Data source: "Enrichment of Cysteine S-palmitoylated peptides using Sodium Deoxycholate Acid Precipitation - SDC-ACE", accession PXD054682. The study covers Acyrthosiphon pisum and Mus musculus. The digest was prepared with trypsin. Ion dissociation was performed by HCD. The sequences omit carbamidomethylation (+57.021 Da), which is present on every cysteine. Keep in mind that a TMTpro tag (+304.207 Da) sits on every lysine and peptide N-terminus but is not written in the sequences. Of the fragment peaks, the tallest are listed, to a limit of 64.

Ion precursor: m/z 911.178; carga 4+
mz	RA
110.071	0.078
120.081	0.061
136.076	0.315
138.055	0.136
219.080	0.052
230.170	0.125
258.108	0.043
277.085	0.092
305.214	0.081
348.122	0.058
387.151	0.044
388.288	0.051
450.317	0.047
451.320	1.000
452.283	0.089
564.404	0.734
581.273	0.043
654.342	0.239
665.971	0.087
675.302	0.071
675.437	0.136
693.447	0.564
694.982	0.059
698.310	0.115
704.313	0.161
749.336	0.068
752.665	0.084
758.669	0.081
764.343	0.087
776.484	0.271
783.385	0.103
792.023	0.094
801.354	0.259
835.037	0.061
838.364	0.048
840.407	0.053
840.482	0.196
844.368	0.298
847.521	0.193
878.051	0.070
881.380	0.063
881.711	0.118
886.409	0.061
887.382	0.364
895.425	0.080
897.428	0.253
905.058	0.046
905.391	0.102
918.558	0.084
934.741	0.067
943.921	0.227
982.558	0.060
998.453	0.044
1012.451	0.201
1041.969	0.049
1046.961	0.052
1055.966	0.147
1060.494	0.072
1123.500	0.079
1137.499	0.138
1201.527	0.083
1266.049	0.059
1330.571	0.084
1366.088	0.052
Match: FSDEGGYTCFFRDHSYQEEAAM[+15.9949]ELK
Match confidence: almost certain, 99%
Calculated mass: 3640.6736 Da
Share of listed intensity explained: 81%
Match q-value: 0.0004
Organism: Mus musculus
Residues whose order the peaks leave open: S2-D3, T8-R12
Identified fragments: 451.320: y1, 564.404: y2, 693.447: y3, 840.482: y4, 982.558: y6, 452.283: b1, 654.342: b3, 783.385: b4, 840.407: b5, 897.428: b6, 1060.494: b7, 886.409: b12^2+, 943.921: b13^2+, 1012.451: b14^2+, 675.302: b14^3+, 1055.966: b15^2+, 704.313: b15^3+, 1137.499: b16^2+, 758.669: b16^3+, 1201.527: b17^2+, 801.354: b17^3+, 1266.049: b18^2+, 844.368: b18^3+, 1330.571: b19^2+, 887.382: b19^3+, 1366.088: b20^2+, 934.741: b21^3+, 675.437: y3-H2O, 776.484: y4-CH4SO, 847.521: y5-CH4SO, 918.558: y6-CH4SO, 1046.961: b15-H2O^2+, 219.080: int AM[+15.9949], 258.108: int QE, 277.085: int M[+15.9949]E, 348.122: int AM[+15.9949]E, 387.151: int QEE, 110.071: imm(H), 120.081: imm(F), 136.076: imm(Y), 305.214: intact tag